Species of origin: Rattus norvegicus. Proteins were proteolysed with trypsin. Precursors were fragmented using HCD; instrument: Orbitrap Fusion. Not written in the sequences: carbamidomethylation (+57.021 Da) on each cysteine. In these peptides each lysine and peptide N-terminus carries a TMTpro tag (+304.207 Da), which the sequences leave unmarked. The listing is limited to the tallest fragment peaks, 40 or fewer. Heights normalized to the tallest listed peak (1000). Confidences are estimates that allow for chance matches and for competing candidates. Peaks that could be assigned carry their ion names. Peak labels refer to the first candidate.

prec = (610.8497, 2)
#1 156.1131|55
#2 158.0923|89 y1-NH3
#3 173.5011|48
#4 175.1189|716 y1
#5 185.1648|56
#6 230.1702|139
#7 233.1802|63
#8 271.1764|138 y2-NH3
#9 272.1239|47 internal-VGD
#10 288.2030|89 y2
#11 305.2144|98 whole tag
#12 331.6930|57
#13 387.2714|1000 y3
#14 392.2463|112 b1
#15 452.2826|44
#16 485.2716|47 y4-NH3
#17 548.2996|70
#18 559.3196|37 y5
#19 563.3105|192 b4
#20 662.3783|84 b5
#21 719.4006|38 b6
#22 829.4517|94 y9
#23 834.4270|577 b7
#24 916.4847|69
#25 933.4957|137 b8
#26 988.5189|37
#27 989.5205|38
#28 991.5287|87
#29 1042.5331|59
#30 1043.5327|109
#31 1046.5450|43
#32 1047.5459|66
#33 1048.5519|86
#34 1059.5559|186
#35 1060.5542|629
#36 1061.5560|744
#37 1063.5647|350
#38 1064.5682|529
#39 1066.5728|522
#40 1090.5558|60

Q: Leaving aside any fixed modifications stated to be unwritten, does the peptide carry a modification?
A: No modifications to list.

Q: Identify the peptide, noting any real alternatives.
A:
1. SGGGVGDVLR [near certain, 99%]

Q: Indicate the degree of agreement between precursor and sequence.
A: By calculation the m/z is 610.8495, which means an error of +0.3 ppm.